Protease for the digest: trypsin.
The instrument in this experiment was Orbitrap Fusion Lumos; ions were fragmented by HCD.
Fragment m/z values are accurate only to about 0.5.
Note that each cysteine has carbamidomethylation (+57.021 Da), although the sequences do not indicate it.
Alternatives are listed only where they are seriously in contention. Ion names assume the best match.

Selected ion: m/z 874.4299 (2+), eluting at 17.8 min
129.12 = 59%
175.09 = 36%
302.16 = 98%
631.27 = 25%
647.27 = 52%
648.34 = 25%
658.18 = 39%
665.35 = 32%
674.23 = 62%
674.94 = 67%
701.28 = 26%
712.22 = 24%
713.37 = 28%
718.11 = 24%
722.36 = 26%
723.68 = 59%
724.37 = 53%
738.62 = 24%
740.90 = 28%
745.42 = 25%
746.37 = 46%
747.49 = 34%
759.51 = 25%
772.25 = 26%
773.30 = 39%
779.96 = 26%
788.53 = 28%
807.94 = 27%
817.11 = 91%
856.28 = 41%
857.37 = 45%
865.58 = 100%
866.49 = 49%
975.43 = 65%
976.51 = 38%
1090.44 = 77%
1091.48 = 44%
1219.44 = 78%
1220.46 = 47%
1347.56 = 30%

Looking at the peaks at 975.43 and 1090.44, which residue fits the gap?
Gap 115.01: aspartate (D), residue mass 115.03.

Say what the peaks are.
175.09,y(1)
302.16,b(3)
647.27,y(5)
648.34,y(5) isotope
658.18,b(6)
674.23,y(11)++
724.37,y(12)++
746.37,y(6)
773.30,b(7)
788.53,y(13)++
807.94,y(14)-H2O++
817.11,y(14)++
856.28,b(8)-H2O
865.58,parent-H2O++
975.43,y(8)
976.51,y(8) isotope
1090.44,y(9)
1091.48,y(9) isotope
1219.44,y(10)
1220.46,y(10) isotope
1347.56,y(11)

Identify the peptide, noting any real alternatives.
DGEVKEDTQVTENKR
Confidence: high, 99%
Close rivals: -